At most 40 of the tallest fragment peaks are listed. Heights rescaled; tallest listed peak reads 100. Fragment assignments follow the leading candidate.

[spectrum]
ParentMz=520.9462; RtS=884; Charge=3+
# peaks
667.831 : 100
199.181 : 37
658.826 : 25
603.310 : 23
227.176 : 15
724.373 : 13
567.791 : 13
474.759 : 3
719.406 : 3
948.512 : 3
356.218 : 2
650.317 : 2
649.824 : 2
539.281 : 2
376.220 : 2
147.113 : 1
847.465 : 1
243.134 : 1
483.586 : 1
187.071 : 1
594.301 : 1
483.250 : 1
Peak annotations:
ion	m/z
y1	147.113
y3	376.220
y6	719.406
y7	847.465
y8	948.512
y8 2+	474.759
y9 2+	539.281
y10 2+	567.791
y11 2+	603.310
y12 2+	667.831
y13 2+	724.373
y13 3+	483.250
b2	227.176
b3	356.218
y11-H2O 2+	594.301
y12-H2O 2+	658.826
a2	199.181
internal GE	187.071
internal IE	243.134
y13 3+ M+1	483.586
Leading candidate: LIEAGETQSQKTQK
Posterior probability: 0.99
Lower-ranked matches: -
Modified residues: none; Chemical formula: C65H113N19O25; Calculated mass: 1559.8155 Da; Share of listed intensity explained: 98%; Bonds covered: 10 of 13; Residues whose order the peaks leave open: S9-K11, T12-Q13

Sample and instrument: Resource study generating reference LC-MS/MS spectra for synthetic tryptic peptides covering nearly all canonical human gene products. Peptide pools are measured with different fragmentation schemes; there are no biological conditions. Conditions of this sample: run type: standard. These are HCD spectra. Sample: chemically synthesised peptides.